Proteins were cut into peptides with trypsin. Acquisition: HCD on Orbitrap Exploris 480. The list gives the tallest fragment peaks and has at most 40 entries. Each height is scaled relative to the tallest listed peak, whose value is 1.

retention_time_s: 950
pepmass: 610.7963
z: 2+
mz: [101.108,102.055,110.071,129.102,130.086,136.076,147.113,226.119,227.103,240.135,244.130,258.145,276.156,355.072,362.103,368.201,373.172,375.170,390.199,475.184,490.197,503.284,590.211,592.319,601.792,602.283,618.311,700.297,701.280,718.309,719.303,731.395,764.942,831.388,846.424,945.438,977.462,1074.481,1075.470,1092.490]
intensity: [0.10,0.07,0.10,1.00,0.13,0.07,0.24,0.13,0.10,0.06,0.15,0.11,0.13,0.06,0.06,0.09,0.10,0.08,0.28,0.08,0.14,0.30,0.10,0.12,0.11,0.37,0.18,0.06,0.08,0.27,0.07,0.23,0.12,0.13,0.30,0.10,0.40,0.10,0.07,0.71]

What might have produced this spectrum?
KDMDLDINEK
Confidence: high, 99%

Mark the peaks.
101.108	a1
102.055	immonium E
129.102	y1-18
130.086	y1-17
147.113	y1
226.119	b2-18
227.103	b2-17
244.130	b2
258.145	y2-18
276.156	y2
362.103	internal-DMD
373.172	y3-17
375.170	b3
390.199	y3
475.184	internal-DMDL
490.197	b4
503.284	y4
601.792	p-18^2
602.283	p-17^2
618.311	y5
700.297	b6-18
701.280	b6-17
718.309	b6
731.395	y6
831.388	b7
846.424	y7
945.438	b8
977.462	y8
1074.481	b9
1075.470	y9-17
1092.490	y9

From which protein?
Isoleucine--tRNA ligase (ileS, Q6LX78, Methanococcus maripaludis), residues 967 to 976.